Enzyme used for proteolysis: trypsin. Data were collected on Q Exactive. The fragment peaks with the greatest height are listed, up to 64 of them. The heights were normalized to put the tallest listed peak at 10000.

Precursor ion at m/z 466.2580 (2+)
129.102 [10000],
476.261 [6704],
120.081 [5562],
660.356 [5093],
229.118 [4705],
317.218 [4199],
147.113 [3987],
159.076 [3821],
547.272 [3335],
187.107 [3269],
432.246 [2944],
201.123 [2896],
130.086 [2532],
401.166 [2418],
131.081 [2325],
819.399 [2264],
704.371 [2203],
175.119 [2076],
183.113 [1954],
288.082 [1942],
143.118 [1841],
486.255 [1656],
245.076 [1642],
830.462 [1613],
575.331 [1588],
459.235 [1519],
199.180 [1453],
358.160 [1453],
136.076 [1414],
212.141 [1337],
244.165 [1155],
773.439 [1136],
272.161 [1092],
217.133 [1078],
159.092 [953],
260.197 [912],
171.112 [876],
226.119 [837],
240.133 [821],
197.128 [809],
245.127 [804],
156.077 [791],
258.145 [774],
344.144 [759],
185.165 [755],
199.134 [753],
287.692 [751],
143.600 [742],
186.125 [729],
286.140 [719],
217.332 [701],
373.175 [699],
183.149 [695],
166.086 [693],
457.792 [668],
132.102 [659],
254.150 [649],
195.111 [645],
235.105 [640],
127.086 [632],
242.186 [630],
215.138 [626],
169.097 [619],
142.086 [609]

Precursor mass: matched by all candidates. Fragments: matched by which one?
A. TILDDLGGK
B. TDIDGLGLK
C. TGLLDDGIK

C

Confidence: 99%
Identified fragments: 147.11 (y(1)) | 260.20 (y(2)) | 317.22 (y(3)) | 432.25 (y(4)) | 547.27 (y(5)) | 660.36 (y(6)) | 773.44 (y(7)) | 830.46 (y(8)) | 159.08 (b(2)) | 272.16 (b(3)) | 129.10 (y(1)-H2O) | 130.09 (y(1)-NH3) | 242.19 (y(2)-H2O) | 254.15 (b(3)-H2O) | 131.08 (a(2)) | 244.17 (a(3)) | 286.14 (DGI internal) | 288.08 (DDG internal) | 344.14 (LDD internal) | 401.17 (LDDG internal)
Probably mixed in: IDEVPFGR, charge 2, m/z 466.75; its peaks: 175.12 (y(1)) | 229.12 (b(2)) | 358.16 (b(3)) | 476.26 (y(4)) | 575.33 (y(5)) | 704.37 (y(6)) | 819.40 (y(7))